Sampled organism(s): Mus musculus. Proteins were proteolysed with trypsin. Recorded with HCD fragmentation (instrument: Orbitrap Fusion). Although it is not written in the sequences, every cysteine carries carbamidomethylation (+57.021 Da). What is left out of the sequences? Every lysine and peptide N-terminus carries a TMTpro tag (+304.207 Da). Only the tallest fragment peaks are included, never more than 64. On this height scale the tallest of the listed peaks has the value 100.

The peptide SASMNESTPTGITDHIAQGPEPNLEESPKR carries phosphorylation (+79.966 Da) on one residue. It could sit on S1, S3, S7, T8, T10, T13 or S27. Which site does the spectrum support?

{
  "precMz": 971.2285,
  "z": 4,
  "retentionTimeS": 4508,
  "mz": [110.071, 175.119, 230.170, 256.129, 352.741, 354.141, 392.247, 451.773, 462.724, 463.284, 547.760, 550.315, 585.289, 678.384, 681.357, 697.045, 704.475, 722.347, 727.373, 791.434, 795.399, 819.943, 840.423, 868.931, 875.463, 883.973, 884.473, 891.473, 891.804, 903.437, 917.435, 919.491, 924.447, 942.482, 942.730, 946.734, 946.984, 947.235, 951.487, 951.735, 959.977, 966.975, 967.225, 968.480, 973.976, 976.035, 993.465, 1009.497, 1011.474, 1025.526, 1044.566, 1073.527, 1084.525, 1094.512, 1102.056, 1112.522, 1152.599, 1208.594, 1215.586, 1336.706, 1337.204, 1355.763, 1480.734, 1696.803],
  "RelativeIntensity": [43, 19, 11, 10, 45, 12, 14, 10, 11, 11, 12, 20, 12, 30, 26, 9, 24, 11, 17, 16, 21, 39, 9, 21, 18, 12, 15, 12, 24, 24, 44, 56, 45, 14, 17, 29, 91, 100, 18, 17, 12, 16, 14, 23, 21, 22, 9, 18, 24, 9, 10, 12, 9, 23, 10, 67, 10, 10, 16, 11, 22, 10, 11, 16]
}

The modification is placed on S27, which gives SASMNESTPTGITDHIAQGPEPNLEES[Phospho]PKR. The observation of b15 2+ at 917.435, y14 2+ at 968.480 and b16 2+ at 973.976 is consistent with S27 and inconsistent with T13. Ion(s) b15 2+ at 917.435, y14 2+ at 968.480 and b16 2+ at 973.976: match for S27, no match for T10. S27 fits b15 2+ at 917.435, y14 2+ at 968.480 and b8 at 1112.522; the alternative, T8, fails to.

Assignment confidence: firm
Fragment assignments: 110.071 is imm(H), 175.119 is y1, 256.129 is internal PTG, 352.741 is y3 2+, 354.141 is internal TDH, 392.247 is b1, 451.773 is y5-H3PO4 2+, 463.284 is b2, 550.315 is b3, 585.289 is internal PTGITD, 678.384 is y9-H3PO4 2+, 681.357 is b4, 704.475 is y3, 727.373 is y9 2+, 791.434 is y11-H3PO4 2+, 795.399 is b5, 819.943 is y12-H3PO4 2+, 840.423 is y11 2+, 868.931 is y12 2+, 883.973 is y13-H3PO4 2+, 884.473 is y13-H3PO4 2+ iso1, 917.435 is b15 2+, 919.491 is y14-H3PO4 2+, 924.447 is b6, 946.734 is precursor-H3PO4 4+, 946.984 is precursor-H3PO4 4+ iso1, 947.235 is precursor-H3PO4 4+ iso2, 966.975 is precursor-NH3 4+, 967.225 is precursor-NH3 4+ iso1, 968.480 is y14 2+, 973.976 is b16 2+, 976.035 is y15-H3PO4 2+, 993.465 is b7-H2O, 1009.497 is b17 2+, 1011.474 is b7, 1044.566 is y16-H3PO4 2+, 1073.527 is b18 2+, 1084.525 is a8, 1094.512 is b8-H2O, 1112.522 is b8, 1152.599 is y18-H3PO4 2+, 1336.706 is y22-H3PO4 2+, 1337.204 is y22-H3PO4 2+ iso1, 1355.763 is y9-H3PO4, 1480.734 is b12, 1696.803 is b14